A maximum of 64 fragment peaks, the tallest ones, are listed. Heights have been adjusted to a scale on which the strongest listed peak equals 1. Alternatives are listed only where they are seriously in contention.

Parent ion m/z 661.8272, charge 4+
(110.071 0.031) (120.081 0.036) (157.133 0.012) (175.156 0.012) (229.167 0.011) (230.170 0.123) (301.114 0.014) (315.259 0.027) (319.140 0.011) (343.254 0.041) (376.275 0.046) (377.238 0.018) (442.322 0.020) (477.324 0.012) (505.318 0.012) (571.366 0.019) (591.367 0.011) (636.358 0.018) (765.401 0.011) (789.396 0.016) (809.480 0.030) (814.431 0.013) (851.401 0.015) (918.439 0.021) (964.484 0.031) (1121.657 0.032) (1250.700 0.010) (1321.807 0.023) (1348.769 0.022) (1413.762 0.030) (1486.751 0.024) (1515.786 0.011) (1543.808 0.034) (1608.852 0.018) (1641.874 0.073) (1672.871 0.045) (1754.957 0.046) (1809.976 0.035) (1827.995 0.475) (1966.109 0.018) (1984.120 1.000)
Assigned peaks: 230.170 is whole tag; 376.275 is y1+; 120.081 is imm(F); 110.071 is imm(H); 918.439 is b6+; 377.238 is b1+; 789.396 is b5+; 1515.786 is y12-CH4SO+
Candidates:
1) [+229.1629]-FPAEDEFPDLSAHNNHM[+15.9949]AK[+229.1629] (0.60)
2) none of these (0.40)
Measured neutral mass: 2643.280 Da

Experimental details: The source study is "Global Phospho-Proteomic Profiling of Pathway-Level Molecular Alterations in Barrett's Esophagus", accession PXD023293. The sample comes from Homo sapiens. Experimental condition: material: esophageal biopsy; multiplexed: Barrett's esophagus, paired adjacent normal and non-Barrett's control biopsies. Protein digestion was performed with trypsin. The peptides were measured on Q Exactive HF-X. Fragment m/z values are singly charged equivalents where a charge could be assigned, and as recorded otherwise.